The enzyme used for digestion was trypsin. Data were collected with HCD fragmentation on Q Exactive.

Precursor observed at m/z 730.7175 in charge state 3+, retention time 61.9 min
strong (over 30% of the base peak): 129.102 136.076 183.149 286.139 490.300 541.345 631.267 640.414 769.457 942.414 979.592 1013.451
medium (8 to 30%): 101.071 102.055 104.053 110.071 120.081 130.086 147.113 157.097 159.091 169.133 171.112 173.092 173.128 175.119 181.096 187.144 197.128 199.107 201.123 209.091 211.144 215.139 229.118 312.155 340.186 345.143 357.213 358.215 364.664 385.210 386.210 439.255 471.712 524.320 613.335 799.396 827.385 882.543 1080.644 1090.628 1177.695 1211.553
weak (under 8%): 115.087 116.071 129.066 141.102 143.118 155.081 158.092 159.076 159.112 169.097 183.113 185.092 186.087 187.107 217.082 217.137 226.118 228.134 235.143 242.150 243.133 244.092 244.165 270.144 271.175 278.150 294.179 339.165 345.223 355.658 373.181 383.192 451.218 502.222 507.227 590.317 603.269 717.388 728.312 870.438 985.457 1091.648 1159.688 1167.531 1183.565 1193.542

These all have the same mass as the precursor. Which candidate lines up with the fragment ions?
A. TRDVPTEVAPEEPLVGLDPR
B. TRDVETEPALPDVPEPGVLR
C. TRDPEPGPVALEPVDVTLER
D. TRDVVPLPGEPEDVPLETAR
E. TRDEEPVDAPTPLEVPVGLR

Answer: E (TRDEEPVDAPTPLEVPVGLR).

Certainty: 99%
Assigned peaks:
102.055  imm E
129.102  internal VG-CO
141.102  internal AP-CO
143.118  internal GL-CO
157.097  internal VG
158.092  y1-NH3
169.097  internal AP
169.133  internal PV-CO
171.112  internal GL
175.119  y1
181.096  internal PT-H2O
183.149  internal PL-CO
197.128  internal PV
199.107  internal PT
201.123  internal EV-CO
211.144  internal PL
215.139  internal LE-CO
229.118  internal EV
243.133  internal LE
270.144  internal APT
271.175  y5++
286.139  internal VDA
312.155  internal PVD
340.186  internal PLE
345.223  y3
355.658  b6-H2O++
364.664  b6++
373.181  b3
383.192  internal PVDA
439.255  internal PLEV
471.712  b8++
490.300  y9++
502.222  b4
507.227  b9++
524.320  y5-NH3
541.345  y5
603.269  a5
631.267  b5
640.414  y6
728.312  b6
769.457  y7
799.396  a7
827.385  b7
882.543  y8
942.414  b8
979.592  y9
985.457  a9
1013.451  b9
1080.644  y10
1159.688  y11-H2O
1177.695  y11
1193.542  b11-H2O
1211.553  b11